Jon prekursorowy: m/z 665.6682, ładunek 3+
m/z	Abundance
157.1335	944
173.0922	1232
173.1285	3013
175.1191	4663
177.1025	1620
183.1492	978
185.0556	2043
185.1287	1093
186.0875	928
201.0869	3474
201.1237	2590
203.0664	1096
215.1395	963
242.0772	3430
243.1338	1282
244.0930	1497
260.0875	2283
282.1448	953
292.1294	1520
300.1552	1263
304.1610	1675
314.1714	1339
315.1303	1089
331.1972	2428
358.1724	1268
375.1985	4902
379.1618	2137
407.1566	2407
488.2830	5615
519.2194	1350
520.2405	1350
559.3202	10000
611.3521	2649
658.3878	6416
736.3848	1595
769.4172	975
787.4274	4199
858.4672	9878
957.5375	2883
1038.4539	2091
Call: DSGFLGFANEVAEVALAER [almost certain, 99%]
Chemical formula: C88H135N23O30
Calculated monoisotopic mass: 1993.9745 Da
Precursor error: +4.1 ppm
Explained intensity: 82%
Bonds covered: 13 of 18
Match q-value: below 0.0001
Protein: Elongation factor Ts (tsf, B6EK56)
Stretches of unproven order: D1-S2, G6-E10
Peak assignments: 175.1191 is y1, 304.1610 is y2, 375.1985 is y3, 488.2830 is y4, 559.3202 is y5, 658.3878 is y6, 787.4274 is y7, 858.4672 is y8, 957.5375 is y9, 203.0664 is b2, 260.0875 is b3, 407.1566 is b4, 520.2405 is b5, 1038.4539 is b10, 358.1724 is y3-NH3, 769.4172 is y7-H2O, 185.0556 is b2-H2O, 242.0772 is b3-H2O, 379.1618 is a4, 157.1335 is int(AL-CO), 173.0922 is int(AE-CO), 185.1287 is int(AL), 186.0875 is int(AN), 201.0869 is int(AE), 244.0930 is int(NE), 282.1448 is int(EVA-H2O), 292.1294 is int(SGF), 300.1552 is int(EVA), 314.1714 is int(LAE), 315.1303 is int(ANE)

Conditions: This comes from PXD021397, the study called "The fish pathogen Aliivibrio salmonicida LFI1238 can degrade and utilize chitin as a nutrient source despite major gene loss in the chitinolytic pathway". Sampled organism(s): Aliivibrio salmonicida LFI1238. The protease used was trypsin. Setup: Q Exactive, HCD.